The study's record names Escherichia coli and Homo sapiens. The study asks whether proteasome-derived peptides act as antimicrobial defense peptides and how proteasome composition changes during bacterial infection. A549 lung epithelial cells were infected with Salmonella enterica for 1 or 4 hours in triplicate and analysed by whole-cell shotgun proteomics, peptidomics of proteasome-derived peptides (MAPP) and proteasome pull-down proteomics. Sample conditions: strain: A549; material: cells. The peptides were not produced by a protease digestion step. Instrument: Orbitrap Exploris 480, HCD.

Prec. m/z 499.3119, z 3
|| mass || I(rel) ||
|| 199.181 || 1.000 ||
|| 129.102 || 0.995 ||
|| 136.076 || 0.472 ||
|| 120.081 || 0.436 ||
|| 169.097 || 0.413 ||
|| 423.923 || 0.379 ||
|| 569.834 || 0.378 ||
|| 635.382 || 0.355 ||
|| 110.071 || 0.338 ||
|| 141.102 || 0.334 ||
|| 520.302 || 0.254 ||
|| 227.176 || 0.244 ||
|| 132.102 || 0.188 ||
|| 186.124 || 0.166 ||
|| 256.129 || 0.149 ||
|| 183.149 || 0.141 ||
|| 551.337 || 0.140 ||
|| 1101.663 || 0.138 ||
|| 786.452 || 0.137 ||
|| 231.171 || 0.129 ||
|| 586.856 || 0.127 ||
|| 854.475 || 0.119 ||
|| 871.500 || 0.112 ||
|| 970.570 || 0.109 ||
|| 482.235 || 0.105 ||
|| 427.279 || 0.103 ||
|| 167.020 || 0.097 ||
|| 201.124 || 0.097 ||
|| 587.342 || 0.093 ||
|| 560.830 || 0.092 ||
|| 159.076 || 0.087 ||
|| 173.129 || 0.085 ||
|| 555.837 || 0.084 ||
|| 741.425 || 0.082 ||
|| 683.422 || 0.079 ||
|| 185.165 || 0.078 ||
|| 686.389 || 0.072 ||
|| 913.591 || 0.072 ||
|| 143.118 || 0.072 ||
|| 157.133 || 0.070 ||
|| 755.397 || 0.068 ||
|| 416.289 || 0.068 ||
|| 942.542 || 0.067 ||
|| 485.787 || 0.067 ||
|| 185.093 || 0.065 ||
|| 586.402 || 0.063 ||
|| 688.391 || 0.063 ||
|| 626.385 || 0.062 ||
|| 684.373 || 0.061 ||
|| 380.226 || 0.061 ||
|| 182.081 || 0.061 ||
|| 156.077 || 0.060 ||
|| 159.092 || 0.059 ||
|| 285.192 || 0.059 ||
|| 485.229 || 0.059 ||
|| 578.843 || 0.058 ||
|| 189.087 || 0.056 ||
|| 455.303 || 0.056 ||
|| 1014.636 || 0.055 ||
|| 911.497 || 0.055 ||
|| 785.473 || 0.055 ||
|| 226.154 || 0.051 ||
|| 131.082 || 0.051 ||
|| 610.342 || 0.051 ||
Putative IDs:
1) IIPASTGAAKAVGKVI [very high]
Theoretical neutral mass: 1494.9134 Da
Matched intensity: 32%
Bonds covered: 8 of 15
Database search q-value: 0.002
Source protein: Glyceraldehyde-3-phosphate dehydrogenase (GAPDH, P04406)
Location: 206-221
Species: Homo sapiens
Fragment assignments: y1 = 132.102, a2 = 199.181, b2 = 227.176, y2 = 231.171, PAS internal = 256.129, VGK internal = 285.192, y4 = 416.289, y14+++ = 423.923, y12++ = 551.337, b13-NH3++ = 560.830, y13++ = 586.856, y14++ = 635.382, y10 = 913.591, y11 = 1014.636, y12 = 1101.663